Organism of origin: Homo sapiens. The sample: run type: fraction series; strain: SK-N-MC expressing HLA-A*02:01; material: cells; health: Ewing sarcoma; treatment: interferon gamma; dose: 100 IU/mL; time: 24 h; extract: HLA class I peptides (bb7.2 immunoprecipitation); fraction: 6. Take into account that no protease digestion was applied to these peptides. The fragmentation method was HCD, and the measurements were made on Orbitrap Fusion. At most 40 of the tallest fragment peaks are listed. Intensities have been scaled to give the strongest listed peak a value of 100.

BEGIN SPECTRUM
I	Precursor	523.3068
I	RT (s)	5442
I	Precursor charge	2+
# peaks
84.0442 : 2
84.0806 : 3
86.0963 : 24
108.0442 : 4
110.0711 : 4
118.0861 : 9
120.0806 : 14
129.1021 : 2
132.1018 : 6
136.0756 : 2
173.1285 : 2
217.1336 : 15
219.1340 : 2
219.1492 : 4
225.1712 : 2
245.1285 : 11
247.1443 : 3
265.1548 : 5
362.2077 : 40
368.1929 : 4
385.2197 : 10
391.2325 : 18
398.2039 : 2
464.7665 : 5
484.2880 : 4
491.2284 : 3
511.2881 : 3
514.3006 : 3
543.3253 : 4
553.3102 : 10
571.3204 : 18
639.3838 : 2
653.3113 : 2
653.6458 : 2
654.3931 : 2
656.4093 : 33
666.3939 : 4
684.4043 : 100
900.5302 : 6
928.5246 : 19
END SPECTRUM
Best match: RLDVSLPFV 99%
Modifications: none | Elemental formula: C49H80N12O13 | Calculated mass: 1044.5968 Da | Precursor mass error: +2.2 ppm | Matched intensity: 88% | Protein: Mediator of DNA damage checkpoint protein 1 (MDC1, Q14676) | Position in protein: 132-140 | Observed mass: 1044.599 Da
Interpreted peaks: y1 at 118.0861, y2 at 265.1548, y3 at 362.2077, b3 at 385.2197, b4 at 484.2880, b5 at 571.3204, b6 at 684.4043, b7²⁺ at 391.2325, b8 at 928.5246, b8²⁺ at 464.7665, y2-H2O at 247.1443, b3-NH3 at 368.1929, b5-H2O at 553.3102, b6-H2O at 666.3939, a5 at 543.3253, a6 at 656.4093, a8 at 900.5302, precursor-H2O²⁺ at 514.3006, int. PF-CO at 217.1336, int. PF at 245.1285, imm(L/I) at 86.0963, imm(F) at 120.0806